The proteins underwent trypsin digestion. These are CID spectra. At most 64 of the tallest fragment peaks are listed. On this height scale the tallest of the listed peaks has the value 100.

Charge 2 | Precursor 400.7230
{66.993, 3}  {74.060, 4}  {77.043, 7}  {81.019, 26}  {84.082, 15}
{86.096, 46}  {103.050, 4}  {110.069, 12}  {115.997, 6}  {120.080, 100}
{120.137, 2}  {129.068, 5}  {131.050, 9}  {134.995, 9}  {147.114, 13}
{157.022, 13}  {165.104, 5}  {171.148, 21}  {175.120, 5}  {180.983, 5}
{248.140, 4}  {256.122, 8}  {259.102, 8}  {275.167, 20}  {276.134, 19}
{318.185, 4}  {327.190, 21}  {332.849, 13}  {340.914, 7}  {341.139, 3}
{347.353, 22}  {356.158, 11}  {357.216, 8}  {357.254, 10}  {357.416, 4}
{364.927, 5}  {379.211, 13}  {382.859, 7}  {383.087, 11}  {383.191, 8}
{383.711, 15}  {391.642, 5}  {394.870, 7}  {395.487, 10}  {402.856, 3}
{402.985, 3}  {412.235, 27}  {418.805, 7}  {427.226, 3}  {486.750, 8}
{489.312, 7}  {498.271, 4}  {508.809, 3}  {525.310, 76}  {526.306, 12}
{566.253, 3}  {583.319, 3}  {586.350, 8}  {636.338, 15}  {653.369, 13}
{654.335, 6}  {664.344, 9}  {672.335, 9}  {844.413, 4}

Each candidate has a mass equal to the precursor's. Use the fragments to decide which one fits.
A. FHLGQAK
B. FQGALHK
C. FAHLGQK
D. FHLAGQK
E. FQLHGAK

(E)
b and y ion matches: 4 for A, 6 for B, 5 for C, 5 for D and 8 for E.

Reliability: fairly high
Identified fragments:
mz,ion
147.114,y1
275.167,y3
412.235,y4
525.310,y5
653.369,y6
327.190,y6++
276.134,b2
654.335,b6
636.338,y6-NH3
248.140,a2
379.211,internal QLH
84.082,Imm-K-NH3
86.096,Imm-L/I
110.069,Imm-H
120.080,Imm-F